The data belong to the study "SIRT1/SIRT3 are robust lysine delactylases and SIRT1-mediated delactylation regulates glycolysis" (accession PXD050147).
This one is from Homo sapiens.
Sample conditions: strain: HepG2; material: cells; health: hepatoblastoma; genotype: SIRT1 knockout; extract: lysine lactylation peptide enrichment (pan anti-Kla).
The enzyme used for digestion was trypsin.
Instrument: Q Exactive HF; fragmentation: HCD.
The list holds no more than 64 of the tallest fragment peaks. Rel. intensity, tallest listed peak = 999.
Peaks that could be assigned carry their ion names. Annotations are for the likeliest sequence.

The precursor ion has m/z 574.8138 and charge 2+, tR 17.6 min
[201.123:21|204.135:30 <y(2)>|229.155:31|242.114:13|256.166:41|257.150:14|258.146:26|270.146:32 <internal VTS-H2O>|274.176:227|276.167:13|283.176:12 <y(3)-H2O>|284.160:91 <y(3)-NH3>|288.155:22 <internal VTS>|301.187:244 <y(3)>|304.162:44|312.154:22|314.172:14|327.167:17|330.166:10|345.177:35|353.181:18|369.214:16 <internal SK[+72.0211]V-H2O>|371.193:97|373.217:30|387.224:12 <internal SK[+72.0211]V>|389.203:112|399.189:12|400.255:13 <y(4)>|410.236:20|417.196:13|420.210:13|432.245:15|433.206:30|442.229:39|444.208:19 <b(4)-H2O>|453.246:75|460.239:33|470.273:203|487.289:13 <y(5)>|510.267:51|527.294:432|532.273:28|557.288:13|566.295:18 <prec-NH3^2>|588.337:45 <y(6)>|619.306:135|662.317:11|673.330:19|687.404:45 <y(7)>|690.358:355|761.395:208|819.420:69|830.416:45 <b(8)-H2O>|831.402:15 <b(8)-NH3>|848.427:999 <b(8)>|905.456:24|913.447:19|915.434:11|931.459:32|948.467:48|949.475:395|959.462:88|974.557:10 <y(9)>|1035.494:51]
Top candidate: SSSK[+72.0211]VTSVPGK (confidence 0.60); else another sequence or form (confidence 0.40)
Measured neutral mass: 1147.613 Da